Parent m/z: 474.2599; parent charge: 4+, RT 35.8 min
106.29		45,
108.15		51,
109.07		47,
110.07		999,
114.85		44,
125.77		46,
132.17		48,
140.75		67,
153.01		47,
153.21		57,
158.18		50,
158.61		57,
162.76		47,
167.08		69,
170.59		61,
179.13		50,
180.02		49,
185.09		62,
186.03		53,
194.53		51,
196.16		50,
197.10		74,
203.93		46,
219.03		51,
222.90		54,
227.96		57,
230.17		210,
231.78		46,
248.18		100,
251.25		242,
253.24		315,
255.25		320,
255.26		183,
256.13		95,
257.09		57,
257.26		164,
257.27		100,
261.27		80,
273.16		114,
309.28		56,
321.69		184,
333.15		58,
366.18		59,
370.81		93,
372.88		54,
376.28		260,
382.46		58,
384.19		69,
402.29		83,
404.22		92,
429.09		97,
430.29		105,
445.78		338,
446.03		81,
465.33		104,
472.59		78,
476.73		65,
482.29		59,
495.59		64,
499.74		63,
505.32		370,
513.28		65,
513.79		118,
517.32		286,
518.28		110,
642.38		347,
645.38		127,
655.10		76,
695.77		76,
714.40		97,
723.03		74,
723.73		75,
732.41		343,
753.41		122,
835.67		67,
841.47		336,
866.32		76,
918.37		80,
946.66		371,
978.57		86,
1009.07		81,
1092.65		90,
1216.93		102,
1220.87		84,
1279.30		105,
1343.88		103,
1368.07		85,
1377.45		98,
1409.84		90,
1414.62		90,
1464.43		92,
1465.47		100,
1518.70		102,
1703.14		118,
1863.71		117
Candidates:
1. [+229.1629]-SLSQSHPSAQHEK[+229.1629] (confident, 99%)
Mods: a TMT 6/10/11-plex tag on the N-terminus and a TMT 6/10/11-plex tag on K13; Chemical formula: C75[13C]8H134N22[15N]2O26; Calculated mass: 1893.0110 Da; Explained intensity: 37%; Cleavages seen: 9 of 12; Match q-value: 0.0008; Neutral mass: 1893.010 Da; Order not fixed by the main ion series: S1-L2, P7-S8, A9-Q10
Identified fragments: immonium H at 110.07, y2 at 505.32, y3 at 642.38, b5 at 732.41, y5 at 841.47, b3 at 517.32, y1 at 376.28, tag ion at 230.17, y3 2+ at 321.69, b4 at 645.38, y4-NH3 at 753.41, b8-H2O 2+ at 518.28, b2 at 430.29, b5-H2O at 714.40, int. PSA at 256.13, a2 at 402.29, int. PSAQ at 384.19, y7 2+ at 513.28

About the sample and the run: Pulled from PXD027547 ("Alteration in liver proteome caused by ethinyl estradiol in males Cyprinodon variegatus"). Sample origin: Cyprinodon variegatus. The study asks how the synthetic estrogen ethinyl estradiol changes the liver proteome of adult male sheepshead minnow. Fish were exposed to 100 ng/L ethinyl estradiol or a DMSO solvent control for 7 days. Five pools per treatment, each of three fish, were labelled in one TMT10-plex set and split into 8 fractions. Liver proteins extracted in urea/thiourea/CHAPS by sonication, acetone precipitated, trypsin digested, TMT10-plex labelled, pooled, high-pH reversed-phase fractionated into 8 fractions; nanoLC (EASY-nLC) ESI-MS/MS on LTQ Orbitrap Elite. Recorded for this sample: run type: fraction series; material: liver; sex: male; TMT mix: 5 ethinyl estradiol 100 ng/L pools and 5 solvent control (DMSO) pools; time: 7 days exposure. For digestion, trypsin was used. Data acquired on LTQ Orbitrap Elite.